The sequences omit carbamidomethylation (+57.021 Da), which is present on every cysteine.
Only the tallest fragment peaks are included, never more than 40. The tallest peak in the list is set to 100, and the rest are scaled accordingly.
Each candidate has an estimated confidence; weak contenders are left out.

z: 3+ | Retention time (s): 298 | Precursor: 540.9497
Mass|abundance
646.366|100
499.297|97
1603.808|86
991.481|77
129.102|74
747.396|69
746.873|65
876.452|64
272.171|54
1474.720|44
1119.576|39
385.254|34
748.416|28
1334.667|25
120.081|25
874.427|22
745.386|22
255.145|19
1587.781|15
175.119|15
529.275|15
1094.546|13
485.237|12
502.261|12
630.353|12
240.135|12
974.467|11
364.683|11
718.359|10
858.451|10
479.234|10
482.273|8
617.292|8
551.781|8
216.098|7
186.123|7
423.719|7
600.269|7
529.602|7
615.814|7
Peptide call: KGTSQKDETFNLPR
Reliability: secure
Modified residues: none; Formula: C69H113N21O24; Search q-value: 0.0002; Precursor neutral mass: 1619.827 Da
Ion assignments: {"immonium F": 120.081, "y1": 175.119, "b2": 186.123, "internal-SQ": 216.098, "y2-NH3": 255.145, "y2": 272.171, "b7-NH3++": 364.683, "y3": 385.254, "b9-H2O++": 479.234, "y4-NH3": 482.273, "b5-NH3": 485.237, "y4": 499.297, "b5": 502.261, "y9-NH3++": 551.781, "y10-NH3++": 615.814, "b6": 630.353, "y5": 646.366, "y12++": 718.359, "b7": 745.386, "y13++": 746.873, "y7-H2O": 858.451, "b8": 874.427, "y7": 876.452, "y8": 991.481, "y9": 1119.576, "y11": 1334.667, "y13-H2O": 1474.720}

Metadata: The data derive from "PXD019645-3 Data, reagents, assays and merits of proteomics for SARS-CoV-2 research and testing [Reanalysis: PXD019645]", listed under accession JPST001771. Experimental condition: material: cells. enzyme=trypsin. MS instrument: Orbitrap Fusion Lumos.